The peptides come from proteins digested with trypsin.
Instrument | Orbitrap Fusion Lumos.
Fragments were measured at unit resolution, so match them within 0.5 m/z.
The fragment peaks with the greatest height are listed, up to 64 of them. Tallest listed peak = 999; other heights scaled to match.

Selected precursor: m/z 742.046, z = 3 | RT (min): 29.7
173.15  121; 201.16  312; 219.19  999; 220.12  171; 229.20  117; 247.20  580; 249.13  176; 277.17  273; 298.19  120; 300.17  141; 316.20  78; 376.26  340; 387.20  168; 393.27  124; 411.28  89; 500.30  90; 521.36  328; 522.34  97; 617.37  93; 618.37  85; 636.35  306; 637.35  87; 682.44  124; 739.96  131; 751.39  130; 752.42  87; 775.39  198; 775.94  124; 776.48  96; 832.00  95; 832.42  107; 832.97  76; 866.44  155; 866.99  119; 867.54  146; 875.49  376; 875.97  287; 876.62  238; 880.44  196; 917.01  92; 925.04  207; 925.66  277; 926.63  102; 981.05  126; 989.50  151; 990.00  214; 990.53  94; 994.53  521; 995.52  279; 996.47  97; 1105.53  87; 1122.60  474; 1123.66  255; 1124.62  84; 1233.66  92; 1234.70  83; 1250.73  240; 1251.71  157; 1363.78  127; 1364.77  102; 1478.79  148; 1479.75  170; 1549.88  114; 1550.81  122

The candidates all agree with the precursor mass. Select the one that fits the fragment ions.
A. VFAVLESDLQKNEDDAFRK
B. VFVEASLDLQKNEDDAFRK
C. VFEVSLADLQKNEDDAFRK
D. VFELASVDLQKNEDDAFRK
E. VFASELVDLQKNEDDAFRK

C, peptide VFEVSLADLQKNEDDAFRK.

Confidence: confident, 99%
Ions assigned:
m/z 219.19: a2
m/z 229.20: b2-18
m/z 247.20: b2
m/z 376.26: b3
m/z 521.36: y4
m/z 522.34: y4 13C
m/z 636.35: y5
m/z 637.35: y5 13C
m/z 682.44: y11(2+)
m/z 739.96: y12(2+)
m/z 751.39: y6
m/z 775.39: y13(2+)
m/z 832.42: y14(2+)
m/z 866.44: y15-18(2+)
m/z 875.49: y15(2+)
m/z 880.44: y7
m/z 925.04: y16(2+)
m/z 989.50: y17(2+)
m/z 994.53: y8
m/z 995.52: y8 13C
m/z 1105.53: y9-17
m/z 1122.60: y9
m/z 1123.66: y9 13C
m/z 1233.66: y10-17
m/z 1234.70: y10-17 13C
m/z 1250.73: y10
m/z 1251.71: y10 13C
m/z 1363.78: y11
m/z 1364.77: y11 13C
m/z 1478.79: y12
m/z 1479.75: y12 13C
m/z 1549.88: y13
m/z 1550.81: y13 13C